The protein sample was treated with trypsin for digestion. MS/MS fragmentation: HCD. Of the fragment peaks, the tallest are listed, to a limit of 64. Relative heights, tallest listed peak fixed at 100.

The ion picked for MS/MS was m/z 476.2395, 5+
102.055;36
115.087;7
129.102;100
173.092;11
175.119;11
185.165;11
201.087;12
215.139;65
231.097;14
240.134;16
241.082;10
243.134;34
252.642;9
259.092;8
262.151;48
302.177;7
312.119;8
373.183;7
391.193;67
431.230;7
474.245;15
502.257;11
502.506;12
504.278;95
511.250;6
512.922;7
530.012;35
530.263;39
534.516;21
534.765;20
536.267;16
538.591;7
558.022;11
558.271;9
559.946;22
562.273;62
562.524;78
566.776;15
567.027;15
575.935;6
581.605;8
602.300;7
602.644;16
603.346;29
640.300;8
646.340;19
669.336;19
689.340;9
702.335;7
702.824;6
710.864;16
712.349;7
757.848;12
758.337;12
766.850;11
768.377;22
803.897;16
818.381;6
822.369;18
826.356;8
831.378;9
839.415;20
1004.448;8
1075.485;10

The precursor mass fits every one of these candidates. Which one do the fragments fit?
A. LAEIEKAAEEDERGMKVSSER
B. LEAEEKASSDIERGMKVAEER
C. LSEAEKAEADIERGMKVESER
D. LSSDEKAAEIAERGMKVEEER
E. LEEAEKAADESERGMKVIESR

E: LEEAEKAADESERGMKVIESR.

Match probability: 99%
Peak identities: 102.055 (imm(E)); 173.092 (int. EA-CO); 175.119 (y1); 201.087 (int. EA); 215.139 (a2); 231.097 (int. EE-CO); 241.082 (int. EE-H2O); 243.134 (b2); 252.642 (y4^2); 259.092 (int. EE); 262.151 (y2); 302.177 (y5^2); 373.183 (y3-H2O); 391.193 (y3); 431.230 (y11^3); 474.245 (y12^3); 504.278 (y4); 536.267 (y14^3); 559.946 (y15^3); 602.644 (y16^3); 603.346 (y5); 646.340 (y11^2); 669.336 (y18^3); 710.864 (y12^2); 712.349 (y19^3); 768.377 (y13^2); 803.897 (y14^2); 839.415 (y15^2)